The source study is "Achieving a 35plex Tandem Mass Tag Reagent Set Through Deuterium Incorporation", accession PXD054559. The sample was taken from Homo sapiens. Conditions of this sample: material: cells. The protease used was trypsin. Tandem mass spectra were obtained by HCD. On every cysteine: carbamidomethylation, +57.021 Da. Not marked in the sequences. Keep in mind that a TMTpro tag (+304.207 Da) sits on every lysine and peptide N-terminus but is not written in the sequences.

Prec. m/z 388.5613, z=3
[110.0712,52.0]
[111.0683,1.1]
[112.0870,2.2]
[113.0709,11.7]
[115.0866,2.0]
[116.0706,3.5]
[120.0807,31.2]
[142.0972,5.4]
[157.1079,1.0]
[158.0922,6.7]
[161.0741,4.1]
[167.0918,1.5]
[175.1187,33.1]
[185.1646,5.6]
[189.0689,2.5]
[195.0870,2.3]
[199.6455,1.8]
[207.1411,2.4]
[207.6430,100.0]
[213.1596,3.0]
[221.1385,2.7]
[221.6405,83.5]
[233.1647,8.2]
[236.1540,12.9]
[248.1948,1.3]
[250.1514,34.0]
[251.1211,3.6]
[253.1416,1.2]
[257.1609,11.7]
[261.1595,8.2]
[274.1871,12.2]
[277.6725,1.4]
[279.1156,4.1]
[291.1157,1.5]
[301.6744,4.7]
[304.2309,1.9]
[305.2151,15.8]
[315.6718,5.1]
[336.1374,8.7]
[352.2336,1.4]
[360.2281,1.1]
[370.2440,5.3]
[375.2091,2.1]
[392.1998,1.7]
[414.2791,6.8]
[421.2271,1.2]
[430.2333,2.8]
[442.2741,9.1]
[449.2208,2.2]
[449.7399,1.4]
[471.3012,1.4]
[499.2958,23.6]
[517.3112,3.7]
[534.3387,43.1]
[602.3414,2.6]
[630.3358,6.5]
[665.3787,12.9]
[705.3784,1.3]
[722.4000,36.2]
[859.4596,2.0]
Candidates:
1. HGMFLVR (firm)
Modified residues: only the fixed ones | Formula: C47[13C]7H87N13[15N]2O11S | Share of listed intensity explained: 74% | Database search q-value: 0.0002 | From protein: Crk-like protein (CRKL, P46109) | Location: 33-39 | Taxon: Homo sapiens | Measured neutral mass: 1162.662 Da | Order not fixed by the main ion series: F4-L5
Assignments: 175.1187 y1+, 274.1871 y2+, 534.3387 y4+, 665.3787 y5+, 722.4000 y6+, 442.2741 b1+, 221.6405 b1++, 499.2958 b2+, 250.1514 b2++, 630.3358 b3+, 315.6718 b3++, 157.1079 y1-H2O+, 158.0922 y1-NH3+, 257.1609 y2-NH3+, 370.2440 y3-NH3+, 517.3112 y4-NH3+, 705.3784 y6-NH3+, 414.2791 a1+, 471.3012 a2+, 602.3414 a3+, 161.0741 internal-GM-CO, 185.1646 internal-LV-CO, 189.0689 internal-GM, 213.1596 internal-LV, 233.1647 internal-FL-CO, 251.1211 internal-MF-CO, 261.1595 internal-FL, 279.1156 internal-MF, 336.1374 internal-GMF, 360.2281 internal-FLV, 392.1998 internal-MFL, 449.2208 internal-GMFL, 110.0712 imm(H), 112.0870 imm(R-NH3), 120.0807 imm(F), 305.2151 whole tag